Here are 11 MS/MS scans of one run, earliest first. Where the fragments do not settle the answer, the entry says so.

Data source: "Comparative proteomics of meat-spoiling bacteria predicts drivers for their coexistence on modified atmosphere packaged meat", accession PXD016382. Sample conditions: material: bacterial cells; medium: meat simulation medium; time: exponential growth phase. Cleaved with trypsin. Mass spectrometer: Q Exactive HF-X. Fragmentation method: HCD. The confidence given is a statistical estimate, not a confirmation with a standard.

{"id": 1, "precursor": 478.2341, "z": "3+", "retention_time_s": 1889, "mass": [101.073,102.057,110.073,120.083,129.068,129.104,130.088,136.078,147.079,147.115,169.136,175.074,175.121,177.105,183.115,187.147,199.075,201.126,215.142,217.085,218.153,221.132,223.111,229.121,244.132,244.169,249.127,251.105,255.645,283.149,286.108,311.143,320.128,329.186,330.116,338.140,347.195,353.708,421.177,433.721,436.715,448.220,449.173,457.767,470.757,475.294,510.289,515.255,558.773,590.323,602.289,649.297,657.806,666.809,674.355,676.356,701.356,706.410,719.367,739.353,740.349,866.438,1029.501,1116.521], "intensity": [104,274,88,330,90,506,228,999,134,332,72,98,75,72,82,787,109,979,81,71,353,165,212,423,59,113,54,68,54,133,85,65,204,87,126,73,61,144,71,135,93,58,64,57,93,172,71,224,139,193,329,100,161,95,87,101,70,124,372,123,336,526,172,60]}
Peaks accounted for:
147.115,y1 +K
218.153,y2 +A
347.195,y3 +E
475.294,y4 +K
590.323,y5 +D
719.367,y6 +E
866.438,y7 +F
433.721,y7 2+
1029.501,y8 +Y
515.255,y8 2+
558.773,y9 2+ +S
602.289,y10 2+ +S
666.809,y11 2+ +E
229.121,b2 +VE
129.104,y1-H2O
130.088,y1-NH3
329.186,y3-H2O
701.356,y6-H2O
657.806,y11-H2O 2+
201.126,a2
147.079,int. SS-CO
175.074,int. SS
199.075,int. ES-H2O
217.085,int. ES
223.111,int. SY-CO
244.132,int. DK
251.105,int. SY
283.149,int. YF-CO
311.143,int. YF
320.128,int. SSY-H2O
338.140,int. SSY
102.057,imm(E)
120.083,imm(F)
136.078,imm(Y)
Putative peptide: VESSYFEDKEAK via the M+1 peak - 99%
Modifications: none
Monoisotopic mass: 1430.6565 Da
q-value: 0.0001
From protein: Septation ring formation regulator EzrA (ezrA, A0AAW8RAJ8)
Taxon: Carnobacterium divergens

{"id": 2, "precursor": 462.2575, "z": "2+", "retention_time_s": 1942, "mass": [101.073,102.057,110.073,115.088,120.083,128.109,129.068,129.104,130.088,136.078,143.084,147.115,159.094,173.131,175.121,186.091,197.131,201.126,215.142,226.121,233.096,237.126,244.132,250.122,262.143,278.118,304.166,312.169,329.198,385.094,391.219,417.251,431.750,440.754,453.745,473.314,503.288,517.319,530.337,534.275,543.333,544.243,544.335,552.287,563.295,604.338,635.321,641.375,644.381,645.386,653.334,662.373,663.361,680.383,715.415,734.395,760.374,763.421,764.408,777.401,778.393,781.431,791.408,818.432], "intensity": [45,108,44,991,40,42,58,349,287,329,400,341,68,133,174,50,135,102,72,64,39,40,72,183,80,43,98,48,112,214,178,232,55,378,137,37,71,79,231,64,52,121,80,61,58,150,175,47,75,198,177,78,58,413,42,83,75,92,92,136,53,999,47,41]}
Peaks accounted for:
147.115,y1 +K
262.143,y2 +D
517.319,y4 +RV
680.383,y5 +Y
781.431,y6 +T
391.219,y6 2+
143.084,b1 +(carb)-V
244.132,b2 +T
662.373,b5 +YRV
777.401,b6 +D
129.104,y1-H2O
130.088,y1-NH3
663.361,y5-NH3
763.421,y6-H2O
764.408,y6-NH3
226.121,b2-H2O
760.374,b6-NH3
115.088,a1
453.745,parent-NH3 2+
534.275,int. YRVD
136.078,imm(Y)
Putative peptide: (carb)-VTYRVDK - 75%

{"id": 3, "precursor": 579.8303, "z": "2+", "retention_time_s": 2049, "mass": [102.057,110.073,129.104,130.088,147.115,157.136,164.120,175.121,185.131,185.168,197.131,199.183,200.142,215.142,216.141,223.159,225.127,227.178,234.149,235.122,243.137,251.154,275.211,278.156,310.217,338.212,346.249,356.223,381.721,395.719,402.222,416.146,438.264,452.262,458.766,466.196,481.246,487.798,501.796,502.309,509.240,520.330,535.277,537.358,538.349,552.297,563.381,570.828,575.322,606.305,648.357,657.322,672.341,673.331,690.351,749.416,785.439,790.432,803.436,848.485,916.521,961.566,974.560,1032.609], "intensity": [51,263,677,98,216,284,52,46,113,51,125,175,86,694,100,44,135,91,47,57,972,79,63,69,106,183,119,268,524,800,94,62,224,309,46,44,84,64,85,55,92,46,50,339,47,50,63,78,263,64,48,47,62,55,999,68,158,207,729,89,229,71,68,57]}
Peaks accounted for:
147.115,y1 +K
275.211,y2 +K
346.249,y3 +A
575.322,y6 +GGD
690.351,y7 +N(deam)
803.436,y8 +L
402.222,y8 2+
916.521,y9 +I
458.766,y9 2+
243.137,b2 +EL
356.223,b3 +I
129.104,y1-H2O
130.088,y1-NH3
672.341,y7-H2O
673.331,y7-NH3
225.127,b2-H2O
338.212,b3-H2O
102.057,a1
215.142,a2
570.828,parent-H2O 2+
199.183,int. LI-CO
200.142,int. AK
227.178,int. LI
Putative peptide: ELILN(deam)GGDAKK - 99%
Modifications: deamidation on N5
Monoisotopic mass: 1157.6292 Da
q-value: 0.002

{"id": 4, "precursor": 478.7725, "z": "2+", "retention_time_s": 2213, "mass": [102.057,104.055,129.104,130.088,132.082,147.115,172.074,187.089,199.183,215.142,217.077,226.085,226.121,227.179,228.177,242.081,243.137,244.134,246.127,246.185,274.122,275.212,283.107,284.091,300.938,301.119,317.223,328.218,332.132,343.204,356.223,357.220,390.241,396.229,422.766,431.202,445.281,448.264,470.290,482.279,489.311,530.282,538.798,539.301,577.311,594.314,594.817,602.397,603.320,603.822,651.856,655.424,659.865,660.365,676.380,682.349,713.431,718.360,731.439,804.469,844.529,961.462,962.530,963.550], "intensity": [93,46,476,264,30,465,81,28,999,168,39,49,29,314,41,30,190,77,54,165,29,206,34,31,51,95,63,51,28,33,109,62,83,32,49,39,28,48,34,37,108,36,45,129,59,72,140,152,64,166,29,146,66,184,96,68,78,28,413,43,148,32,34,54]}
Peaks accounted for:
147.115,y1 +K
445.281,y4 +ANL
655.424,y6 +PL
328.218,y6 2+
172.074,b2 +NG
301.119,b3 +E
129.104,y1-H2O
130.088,y1-NH3
357.220,y3-NH3
283.107,b3-H2O
284.091,b3-NH3
102.057,imm(E)
Putative peptide: NGEPLANLK via the M+1 peak - 95%
Modifications: none
Monoisotopic mass: 954.5134 Da
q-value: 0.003

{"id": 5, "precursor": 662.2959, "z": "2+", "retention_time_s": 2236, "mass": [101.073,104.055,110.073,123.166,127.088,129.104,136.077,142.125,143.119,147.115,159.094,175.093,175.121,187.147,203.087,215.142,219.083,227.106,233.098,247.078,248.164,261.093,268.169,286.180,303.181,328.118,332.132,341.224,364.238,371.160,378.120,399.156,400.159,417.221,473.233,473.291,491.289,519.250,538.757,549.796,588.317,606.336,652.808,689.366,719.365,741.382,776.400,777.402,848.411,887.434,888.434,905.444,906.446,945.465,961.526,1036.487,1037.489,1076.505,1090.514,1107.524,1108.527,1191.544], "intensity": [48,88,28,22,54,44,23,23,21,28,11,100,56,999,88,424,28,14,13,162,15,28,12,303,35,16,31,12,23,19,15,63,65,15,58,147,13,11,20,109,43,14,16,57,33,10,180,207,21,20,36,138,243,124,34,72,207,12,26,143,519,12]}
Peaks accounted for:
147.115,y1 +K
719.365,y6
848.411,y7 +E
945.465,y8 +P
473.233,y8 2+
1076.505,y9 +M
538.757,y9 2+
1191.544,y10 +D
247.078,b2 +MD
378.120,b3 +M
129.104,y1-H2O
219.083,a2
104.055,imm(M)
Putative peptide: MDMPESEENLK via the M+1 peak - 85%
Modifications: none
Monoisotopic mass: 1321.5530 Da
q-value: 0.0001
From protein: GTPase Obg (obgE, A0A2R7ZZN9)
Taxon: Carnobacterium divergens

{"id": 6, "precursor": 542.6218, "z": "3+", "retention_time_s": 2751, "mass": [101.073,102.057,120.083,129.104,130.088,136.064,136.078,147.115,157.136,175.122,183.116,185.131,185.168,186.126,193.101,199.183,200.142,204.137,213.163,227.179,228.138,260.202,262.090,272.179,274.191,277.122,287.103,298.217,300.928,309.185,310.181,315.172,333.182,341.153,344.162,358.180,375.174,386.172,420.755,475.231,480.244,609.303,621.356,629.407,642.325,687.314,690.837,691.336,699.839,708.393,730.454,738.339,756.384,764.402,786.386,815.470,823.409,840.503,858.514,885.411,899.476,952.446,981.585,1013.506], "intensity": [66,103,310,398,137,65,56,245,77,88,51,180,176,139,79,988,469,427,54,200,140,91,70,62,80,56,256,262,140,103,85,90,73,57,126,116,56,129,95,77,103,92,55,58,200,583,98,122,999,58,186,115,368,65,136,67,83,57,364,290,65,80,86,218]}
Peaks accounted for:
147.115,y1 +K
204.137,y2 +G
333.182,y3 +E
738.339,y6 +EEF
885.411,y7 +F
1013.506,y8 +K
642.325,y11 2+ +GNV
699.839,y12 2+ +N(deam)
756.384,y13 2+ +L
227.179,b2 +LL
129.104,y1-H2O
130.088,y1-NH3
186.126,y2-H2O
315.172,y3-H2O
690.837,y12-H2O 2+
199.183,a2
277.122,int. FE
287.103,int. N(deam)GN
386.172,int. N(deam)GNV
102.057,imm(E)
120.083,imm(F)
691.336,y12-H2O 2+ iso1
Putative peptide: LLN(deam)GNVKFEEFEGK via the M+1 peak - 90%
Modifications: deamidation on N3
Monoisotopic mass: 1623.8144 Da

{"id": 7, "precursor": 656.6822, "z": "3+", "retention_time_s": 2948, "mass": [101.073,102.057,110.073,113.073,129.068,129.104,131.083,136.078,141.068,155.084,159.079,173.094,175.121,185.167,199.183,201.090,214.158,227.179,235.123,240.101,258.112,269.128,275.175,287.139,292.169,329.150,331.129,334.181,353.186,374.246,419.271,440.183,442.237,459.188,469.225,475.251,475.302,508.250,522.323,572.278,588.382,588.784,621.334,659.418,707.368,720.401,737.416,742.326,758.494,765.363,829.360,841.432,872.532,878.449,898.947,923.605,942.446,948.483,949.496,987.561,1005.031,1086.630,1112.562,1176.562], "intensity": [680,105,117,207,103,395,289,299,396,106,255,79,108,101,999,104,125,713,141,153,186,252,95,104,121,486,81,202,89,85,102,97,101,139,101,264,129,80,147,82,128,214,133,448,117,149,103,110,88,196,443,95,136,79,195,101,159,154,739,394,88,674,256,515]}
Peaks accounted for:
175.121,y1 +R
522.323,y4 +PIH
737.416,y6 +NT
949.496,y8 +PD
475.251,y8 2+
331.129,b3 +SDQ
459.188,b4 +Q
572.278,b5 +I
101.073,imm(Q)
110.073,imm(H)
136.078,imm(Y)
Putative peptide: SDQQILGYIPDNTPIHR via the M+1 peak - 85%
Modifications: none
Monoisotopic mass: 1965.9908 Da
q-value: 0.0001
From protein: Energy-coupling factor transporter transmembrane protein EcfT (CKN69_06915, A0A2R8A331)
Taxon: Carnobacterium divergens

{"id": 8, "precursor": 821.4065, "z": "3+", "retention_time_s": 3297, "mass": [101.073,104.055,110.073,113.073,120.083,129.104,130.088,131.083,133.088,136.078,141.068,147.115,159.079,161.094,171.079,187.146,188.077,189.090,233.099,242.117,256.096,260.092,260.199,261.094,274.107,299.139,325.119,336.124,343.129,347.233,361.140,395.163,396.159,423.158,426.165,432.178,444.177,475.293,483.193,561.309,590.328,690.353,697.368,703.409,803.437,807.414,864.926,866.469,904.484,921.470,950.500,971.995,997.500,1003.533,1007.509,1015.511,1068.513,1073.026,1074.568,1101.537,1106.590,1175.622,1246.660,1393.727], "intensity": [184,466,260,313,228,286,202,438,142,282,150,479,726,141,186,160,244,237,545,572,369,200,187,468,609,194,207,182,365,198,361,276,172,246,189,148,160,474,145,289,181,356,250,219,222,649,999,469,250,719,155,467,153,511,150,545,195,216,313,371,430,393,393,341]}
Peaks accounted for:
147.115,y1 +K
260.199,y2 +I
347.233,y3 +S
475.293,y4 +Q
590.328,y5 +D
703.409,y6 +L
866.469,y7 +Y
1003.533,y8 +H
1074.568,y9 +A
1175.622,y10 +T
1246.660,y11 +A
1393.727,y12 +F
697.368,y12 2+
807.414,y14 2+ +GY
864.926,y15 2+ +D
921.470,y16 2+ +I
971.995,y17 2+ +T
1015.511,y18 2+ +S
1073.026,y19 2+ +D
1101.537,y20 2+ +G
159.079,b2 +AS
432.178,b5 +TGD
129.104,y1-H2O
130.088,y1-NH3
141.068,b2-H2O
242.117,b3-H2O
299.139,b4-H2O
131.083,a2
161.094,int. ST-CO
171.079,int. ST-H2O
189.090,int. ST
256.096,int. TGD-H2O
260.092,int. GDS
274.107,int. TGD
336.124,int. DGY
361.140,int. STGD
483.193,int. DGYF
101.073,imm(Q)
110.073,imm(H)
120.083,imm(F)
136.078,imm(Y)
Putative peptide: ASTGDSTIDGYFATAHYLDQSIK via the M+1 peak - 99%
Modifications: none
Monoisotopic mass: 2460.1445 Da
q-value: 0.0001

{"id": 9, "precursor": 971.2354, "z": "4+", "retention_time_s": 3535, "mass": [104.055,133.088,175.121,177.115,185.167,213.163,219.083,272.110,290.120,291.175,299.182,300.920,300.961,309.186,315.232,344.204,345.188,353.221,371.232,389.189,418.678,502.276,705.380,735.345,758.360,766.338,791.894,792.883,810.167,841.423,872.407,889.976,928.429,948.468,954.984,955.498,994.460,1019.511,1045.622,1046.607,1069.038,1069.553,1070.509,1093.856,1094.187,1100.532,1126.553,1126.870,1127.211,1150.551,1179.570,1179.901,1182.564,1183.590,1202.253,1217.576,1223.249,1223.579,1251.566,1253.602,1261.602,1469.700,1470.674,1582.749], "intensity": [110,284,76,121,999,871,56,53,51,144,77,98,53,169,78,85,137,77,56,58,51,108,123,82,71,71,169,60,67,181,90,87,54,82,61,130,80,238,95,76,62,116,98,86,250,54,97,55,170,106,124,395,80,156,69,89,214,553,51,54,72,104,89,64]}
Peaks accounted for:
175.121,y1 +R
705.380,y6
948.468,y8 +NE
1019.511,y9 +A
1182.564,y10 +Y
1253.602,y11 +A
1469.700,y13 +SE
735.345,y13 2+
1582.749,y14 +I
791.894,y14 2+
841.423,y15 2+ +V
954.984,y17 2+ +NL
1069.038,y19 2+ +VE
1126.553,y20 2+ +D
1093.856,y29 3+
1126.870,y30 3+ +V
1150.551,y31 3+ +A
1179.570,y32 3+ +S
1223.249,y33 3+ +M
213.163,b2 +VL
344.204,b3 +M
502.276,b5 +SA
758.360,b14 2+
872.407,b16 2+ +LD
955.498,y9-CH4SO
185.167,a2
219.083,int. MS
272.110,int. MSA-H2O
290.120,int. MSA
389.189,int. MSAV
104.055,imm(M)
1094.187,y29 3+ iso1
1127.211,y30 3+ iso1
1179.901,y32 3+ iso1
1223.579,y33 3+ iso1
Putative peptide: VLMSAVANAEHNYDLDVENLVISEAYANEGPTM(ox)KR via the M+2 peak - 95%
Modifications: oxidation on M33
Monoisotopic mass: 3878.8455 Da
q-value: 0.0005

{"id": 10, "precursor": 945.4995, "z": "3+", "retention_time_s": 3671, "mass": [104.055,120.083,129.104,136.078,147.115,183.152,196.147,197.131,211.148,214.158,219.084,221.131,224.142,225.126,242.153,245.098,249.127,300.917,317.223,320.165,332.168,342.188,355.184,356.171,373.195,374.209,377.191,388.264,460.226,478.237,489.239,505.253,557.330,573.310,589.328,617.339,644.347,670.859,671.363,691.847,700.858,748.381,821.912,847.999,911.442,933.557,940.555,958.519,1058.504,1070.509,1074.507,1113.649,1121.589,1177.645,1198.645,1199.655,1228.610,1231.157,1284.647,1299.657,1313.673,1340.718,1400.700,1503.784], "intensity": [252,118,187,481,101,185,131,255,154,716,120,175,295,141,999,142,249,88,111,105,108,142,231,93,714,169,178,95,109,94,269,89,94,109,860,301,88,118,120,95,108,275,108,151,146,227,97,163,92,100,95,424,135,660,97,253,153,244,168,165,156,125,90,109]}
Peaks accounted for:
147.115,y1 +K
317.223,y3 +GI
388.264,y4 +A
933.557,y9
1177.645,y11 +PM(ox)
589.328,y11 2+
1340.718,y12 +Y
670.859,y12 2+
1503.784,y13 +Y
1231.157,y21 2+
242.153,b2 +QL
373.195,b3 +M
129.104,y1-H2O
1113.649,y11-CH4SO
557.330,y11-CH4SO 2+
224.142,b2-H2O
225.126,b2-NH3
355.184,b3-H2O
356.171,b3-NH3
1313.673,b11-NH3
214.158,a2
183.152,int. PI-CO
211.148,int. PI
245.098,int. PM(ox)
342.188,int. LMP
489.239,int. PIYD
505.253,int. MPIY
617.339,int. PIYDK
104.055,imm(M)
136.078,imm(Y)
671.363,y12 2+ iso1
Putative peptide: QLMPIYDKPMIYYPM(ox)STLMLAGIK via the M+1 peak - 85%
Modifications: oxidation on M15
Monoisotopic mass: 2832.4338 Da
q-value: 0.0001

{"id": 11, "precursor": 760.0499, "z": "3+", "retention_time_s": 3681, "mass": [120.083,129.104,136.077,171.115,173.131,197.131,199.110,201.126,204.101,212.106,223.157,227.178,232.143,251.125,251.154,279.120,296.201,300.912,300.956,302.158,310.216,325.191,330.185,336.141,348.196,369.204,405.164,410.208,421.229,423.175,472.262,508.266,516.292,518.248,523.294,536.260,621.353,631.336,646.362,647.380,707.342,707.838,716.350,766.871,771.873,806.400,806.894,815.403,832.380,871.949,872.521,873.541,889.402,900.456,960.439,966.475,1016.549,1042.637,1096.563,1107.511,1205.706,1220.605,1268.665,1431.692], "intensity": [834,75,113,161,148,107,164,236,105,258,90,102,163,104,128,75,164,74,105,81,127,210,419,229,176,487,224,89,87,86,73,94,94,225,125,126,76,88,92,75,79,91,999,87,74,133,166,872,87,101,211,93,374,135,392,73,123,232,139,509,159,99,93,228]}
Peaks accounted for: no assignments
Putative peptide: unidentified